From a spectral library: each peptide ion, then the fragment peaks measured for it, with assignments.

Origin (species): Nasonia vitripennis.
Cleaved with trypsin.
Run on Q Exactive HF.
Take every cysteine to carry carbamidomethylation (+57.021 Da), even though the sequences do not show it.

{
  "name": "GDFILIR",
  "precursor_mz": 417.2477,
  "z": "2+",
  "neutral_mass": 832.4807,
  "peak_list": {"69.070": 3, "70.066": 20, "72.081": 8, "84.045": 3, "84.081": 9, "86.097": [95, "imm L/I"], "101.071": 3, "110.071": 4, "120.081": [100, "imm F"], "127.050": 13, "129.102": 11, "130.086": 5, "136.076": 6, "143.117": 3, "145.061": [7, "a2"], "147.112": 9, "157.133": 4, "158.092": [2, "y1-NH3"], "169.133": 6, "170.060": 1, "171.112": 3, "173.055": [9, "b2"], "173.128": 27, "175.119": [26, "y1"], "183.149": 3, "185.128": 3, "187.143": 4, "195.087": 3, "197.128": 2, "199.179": [6, "int. IL-CO"], "201.123": 15, "211.144": 1, "217.135": 6, "227.175": [4, "int. IL"], "233.164": [24, "int. FI-CO"], "235.107": 4, "244.164": 4, "245.129": 3, "255.145": 3, "260.196": 3, "261.158": [8, "int. FI"], "271.176": [4, "y2-NH3"], "272.171": 4, "274.116": 5, "288.202": [13, "y2"], "302.457": 2, "314.704": 4, "320.123": [9, "b3"], "365.191": 4, "369.206": 1, "371.198": 3, "371.239": 4, "387.201": 8, "401.286": [68, "y3"], "403.203": 3, "405.213": 1, "408.240": [4, "parent-H2O++"], "512.261": 5, "514.370": [29, "y4"], "518.308": 11, "591.285": 3, "628.398": 4, "631.393": 7, "661.436": [8, "y5"]}
}
Posterior probability: 0.99

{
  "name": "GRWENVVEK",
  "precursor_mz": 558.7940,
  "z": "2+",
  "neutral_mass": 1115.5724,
  "peak_list": {"84.045": [11, "imm E-H2O"], "84.081": [44, "imm K-NH3"], "86.091": 3, "86.097": 49, "87.056": [3, "imm N"], "101.071": 8, "101.108": [6, "imm K"], "102.055": [15, "imm E"], "110.071": 32, "115.086": 7, "120.081": 15, "127.087": 19, "129.066": 3, "129.102": [100, "y1-H2O"], "130.086": [36, "y1-NH3"], "133.043": 12, "136.075": 23, "143.081": 3, "147.113": [58, "y1"], "155.081": 10, "159.113": 3, "169.096": 3, "175.119": 12, "186.124": 7, "187.108": 5, "187.143": 3, "197.128": 7, "201.124": 4, "204.134": 3, "212.103": 8, "215.139": 7, "217.133": 8, "234.145": 13, "239.150": 7, "240.134": 20, "242.186": 3, "249.123": 3, "258.144": [20, "y2-H2O"], "260.197": 12, "276.154": [15, "y2"], "301.129": 16, "357.687": 6, "395.169": 6, "427.247": 3, "486.366": 3, "523.944": 3, "529.246": [3, "b4"], "541.299": 6, "548.821": 18, "549.318": 26, "550.800": 3, "585.235": 3, "643.295": [10, "b5"], "678.296": 3, "714.372": [8, "a6"], "742.363": [29, "b6"], "813.429": 11, "818.407": 6, "837.440": 6, "841.432": [23, "b7"], "858.488": 7, "942.466": 3, "970.480": [10, "b8"], "988.518": 7}
}
Posterior probability: 0.99

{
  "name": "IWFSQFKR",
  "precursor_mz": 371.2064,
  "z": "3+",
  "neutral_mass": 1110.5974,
  "peak_list": {"84.081": [7, "imm K-NH3"], "86.097": [100, "imm L/I"], "89.060": 2, "91.058": 4, "101.071": [2, "imm Q"], "110.071": 4, "111.044": 2, "120.081": [23, "imm F"], "129.055": 4, "129.102": 9, "130.065": 4, "130.086": 5, "132.081": 4, "136.076": 8, "141.102": 13, "147.065": 2, "147.112": 6, "158.060": 4, "159.091": [14, "imm W"], "170.060": 3, "175.119": [9, "y1"], "183.149": 3, "185.165": 35, "187.087": 2, "207.113": 2, "213.160": 10, "233.165": 3, "234.128": 3, "235.118": 3, "272.176": [5, "a2"], "277.134": 3, "285.009": 12, "288.203": 2, "289.133": 5, "306.160": 8, "310.177": 2, "324.145": 2, "333.188": [7, "y5++"], "338.676": 2, "345.671": 15, "350.664": 4, "355.070": 20, "385.192": 3, "394.197": 19, "406.723": [11, "y6++"], "417.246": 3, "450.281": [5, "y3"], "450.738": 3, "477.254": 3, "478.220": 2, "480.242": 2, "491.251": [5, "y7-NH3++"], "499.762": [3, "y7++"], "530.328": 9, "553.276": 7, "578.341": [7, "y4"], "629.395": 4, "641.282": 3, "665.371": [22, "y5"], "677.372": 4, "690.336": 7, "787.388": 12, "812.438": [8, "y6"], "824.440": 3}
}
Posterior probability: 0.99

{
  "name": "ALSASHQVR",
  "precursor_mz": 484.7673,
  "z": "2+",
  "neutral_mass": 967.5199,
  "peak_list": {"70.066": 8, "77.826": 1, "84.081": 1, "86.097": [58, "imm L/I"], "129.101": 2, "131.081": [4, "int. SA-CO"], "157.133": [100, "a2"], "159.076": [5, "int. SA"], "173.128": [2, "int. LS-CO"], "175.119": [19, "y1"], "185.128": [35, "b2"], "199.180": 43, "201.123": [1, "int. LS"], "212.102": 5, "215.455": 1, "225.097": [2, "int. SH"], "227.138": 1, "227.175": 8, "233.731": 1, "254.149": [9, "b3-H2O"], "270.156": [7, "y4++"], "272.161": [11, "b3"], "274.186": [6, "y2"], "282.143": 1, "304.669": [1, "y5-H2O++"], "313.672": [15, "y5++"], "323.666": 2, "325.186": [4, "b4-H2O"], "349.190": [11, "y6++"], "363.680": 7, "372.192": 70, "383.700": [9, "y7-H2O++"], "392.706": [46, "y7++"], "397.696": 1, "402.245": [13, "y3"], "404.186": 2, "428.730": 2, "440.243": [4, "y8-H2O++"], "449.246": [13, "y8++"], "454.747": 1, "467.245": 2, "475.760": [6, "parent-H2O++"], "511.224": 2, "532.281": 4, "539.303": [18, "y4"], "626.335": [31, "y5"], "646.321": 6, "657.286": 2, "697.374": [19, "y6"], "726.356": 2, "743.377": 51, "766.396": [4, "y7-H2O"], "767.382": [4, "y7-NH3"], "784.404": [65, "y7"]}
}
Posterior probability: 0.99